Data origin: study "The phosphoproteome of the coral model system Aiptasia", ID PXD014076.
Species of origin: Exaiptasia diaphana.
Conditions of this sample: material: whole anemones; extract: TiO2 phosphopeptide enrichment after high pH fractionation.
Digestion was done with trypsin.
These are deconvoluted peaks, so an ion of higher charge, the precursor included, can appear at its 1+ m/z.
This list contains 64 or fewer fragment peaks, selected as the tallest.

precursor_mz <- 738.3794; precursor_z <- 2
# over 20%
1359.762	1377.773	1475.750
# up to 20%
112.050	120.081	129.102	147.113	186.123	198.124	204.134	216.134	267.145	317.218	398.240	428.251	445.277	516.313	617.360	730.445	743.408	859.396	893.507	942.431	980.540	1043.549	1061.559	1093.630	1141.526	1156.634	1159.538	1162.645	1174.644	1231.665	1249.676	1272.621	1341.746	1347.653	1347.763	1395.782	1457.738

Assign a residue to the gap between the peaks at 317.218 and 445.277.
Spacing 128.059 -> glutamine (Q), residue mass 128.059.

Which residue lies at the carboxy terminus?
Lysine, K.

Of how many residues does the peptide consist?
A total of 13 residues.

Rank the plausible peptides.
KSS[Phospho]LSYLTAQIGK
Estimated probability: 0.95

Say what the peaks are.
129.102 is y(1)-H2O, 147.113 is y(1), 186.123 is y(2)-H2O, 198.124 is b(2)-H2O, 204.134 is y(2), 216.134 is b(2), 317.218 is y(3), 398.240 is b(4)-H3PO4, 428.251 is y(4)-NH3, 445.277 is y(4), 516.313 is y(5), 617.360 is y(6), 730.445 is y(7), 859.396 is b(7), 893.507 is y(8), 942.431 is b(8)-H2O, 980.540 is y(9), 1061.559 is b(10)-H3PO4, 1093.630 is y(10), 1141.526 is b(10)-H2O, 1159.538 is b(10), 1162.645 is y(11)-H3PO4, 1174.644 is b(11)-H3PO4, 1231.665 is b(12)-H3PO4, 1249.676 is y(12)-H3PO4, 1272.621 is b(11), 1347.653 is y(12), 1475.750 is p

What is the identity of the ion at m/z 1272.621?
The m/z 1272.621 peak is b(11), meaning the first 11 residues (KSSLSYLTAQI), charge 1+.

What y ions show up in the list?
y1, y2, y3, y4, y5, y6, y7, y8, y9, y10 and y12.